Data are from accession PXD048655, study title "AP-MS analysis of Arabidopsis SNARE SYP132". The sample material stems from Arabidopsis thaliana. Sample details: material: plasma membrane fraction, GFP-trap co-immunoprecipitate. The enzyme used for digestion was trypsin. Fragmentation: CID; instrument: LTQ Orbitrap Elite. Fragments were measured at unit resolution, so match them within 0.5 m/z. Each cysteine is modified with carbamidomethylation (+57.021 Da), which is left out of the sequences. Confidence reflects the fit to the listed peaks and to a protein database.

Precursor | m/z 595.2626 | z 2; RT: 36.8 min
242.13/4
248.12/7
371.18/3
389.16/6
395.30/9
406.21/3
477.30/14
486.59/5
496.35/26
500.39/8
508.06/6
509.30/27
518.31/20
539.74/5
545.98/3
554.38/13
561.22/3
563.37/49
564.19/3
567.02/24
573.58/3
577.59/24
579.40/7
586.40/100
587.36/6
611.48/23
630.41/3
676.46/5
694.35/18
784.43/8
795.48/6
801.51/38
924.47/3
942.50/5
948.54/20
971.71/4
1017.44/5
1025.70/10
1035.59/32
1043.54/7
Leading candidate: GPSM[Oxidation]W[Trp->Kynurenin]DTFTK
Probability: 0.90
Next best: none close
Monoisotopic mass: 1188.5121 Da | Backbone bonds with an ion: 9 of 9 | Observed mass: 1188.511 Da
Peak labels:
b3	242.13
b4-H2O	371.18
b4	389.16
y3	395.30
y4	496.35
y8-H2O²⁺	509.30
y8²⁺	518.31
y9²⁺	567.02
b5	579.40
parent-H2O²⁺	586.40
y5	611.48
b6-H2O	676.46
b6	694.35
y6-NH3	784.43
b7	795.48
y6	801.51
b8-H2O	924.47
b8	942.50
y7	948.54
y8	1035.59
b9	1043.54